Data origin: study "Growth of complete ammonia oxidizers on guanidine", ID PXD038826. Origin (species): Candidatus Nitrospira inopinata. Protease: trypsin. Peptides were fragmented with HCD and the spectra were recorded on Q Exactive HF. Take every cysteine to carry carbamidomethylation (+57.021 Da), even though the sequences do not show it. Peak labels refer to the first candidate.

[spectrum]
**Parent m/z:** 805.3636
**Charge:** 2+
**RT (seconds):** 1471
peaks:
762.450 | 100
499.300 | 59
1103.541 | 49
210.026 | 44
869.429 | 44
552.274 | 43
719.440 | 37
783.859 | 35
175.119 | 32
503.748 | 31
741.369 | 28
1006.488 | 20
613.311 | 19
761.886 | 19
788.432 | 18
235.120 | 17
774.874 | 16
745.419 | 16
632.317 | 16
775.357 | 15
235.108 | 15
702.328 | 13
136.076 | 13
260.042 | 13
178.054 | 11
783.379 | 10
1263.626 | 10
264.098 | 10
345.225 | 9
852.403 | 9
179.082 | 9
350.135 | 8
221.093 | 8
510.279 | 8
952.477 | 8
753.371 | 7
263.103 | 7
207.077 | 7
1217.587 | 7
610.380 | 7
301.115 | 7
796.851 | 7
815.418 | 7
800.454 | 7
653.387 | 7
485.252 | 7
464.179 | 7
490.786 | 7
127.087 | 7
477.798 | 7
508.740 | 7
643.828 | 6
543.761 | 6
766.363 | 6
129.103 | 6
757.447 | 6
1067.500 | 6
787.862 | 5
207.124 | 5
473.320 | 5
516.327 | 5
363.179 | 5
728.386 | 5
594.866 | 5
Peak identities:
1103.54	y9
869.43	y7
552.27	y9^2
175.12	y1
503.75	y8^2
741.37	y6
1006.49	y8
613.31	y5
702.33	y12^2
136.08	Imm-Y
264.10	b2
852.40	y7-NH3
179.08	a1
207.08	b1
1217.59	y10
301.12	internal GEN
796.85	parent-NH3^2
485.25	y3
543.76	y9-NH3^2
363.18	internal PHQ
Candidate peptides:
1. [Carbamyl]-YGENPHQQGAFYR	0.85
2. anything else	0.15
PTMs: carbamylation on the N-terminus
Error: +3.5 ppm
Explained intensity: 37%
Backbone bonds with an ion: 10 of 12
Observed mass: 1608.713 Da